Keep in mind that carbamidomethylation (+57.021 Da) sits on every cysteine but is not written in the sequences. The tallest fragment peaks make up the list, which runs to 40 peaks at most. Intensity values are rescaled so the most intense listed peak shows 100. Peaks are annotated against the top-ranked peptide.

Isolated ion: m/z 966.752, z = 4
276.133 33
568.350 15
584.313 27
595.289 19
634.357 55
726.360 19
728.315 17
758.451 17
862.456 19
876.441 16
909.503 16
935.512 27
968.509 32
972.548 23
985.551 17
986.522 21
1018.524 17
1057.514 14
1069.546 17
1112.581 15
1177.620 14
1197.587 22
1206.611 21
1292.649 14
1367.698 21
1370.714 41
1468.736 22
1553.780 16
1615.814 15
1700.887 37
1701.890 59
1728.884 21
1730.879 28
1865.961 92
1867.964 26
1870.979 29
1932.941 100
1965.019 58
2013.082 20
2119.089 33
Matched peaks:
* 634.357 = y5
* 276.133 = b2
* 1206.611 = b22^2
* 862.456 = y15^2
* 1553.780 = y13
* 876.441 = y7
* 1615.814 = b29^2
* 1177.620 = y10
First choice: FQPGIELAARPNSFNTFIHVATFQSTINQPYINK
Confidence in the match: about even
Observed mass: 3862.979 Da

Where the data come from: The biological source of the sample is Schistosoma mansoni. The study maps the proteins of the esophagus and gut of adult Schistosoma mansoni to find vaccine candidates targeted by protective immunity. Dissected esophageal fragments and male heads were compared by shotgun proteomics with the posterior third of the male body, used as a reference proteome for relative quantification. Conditions of this sample: material: male head; time: adult, 45 days after mouse infection; sex: male. Digest: trypsin.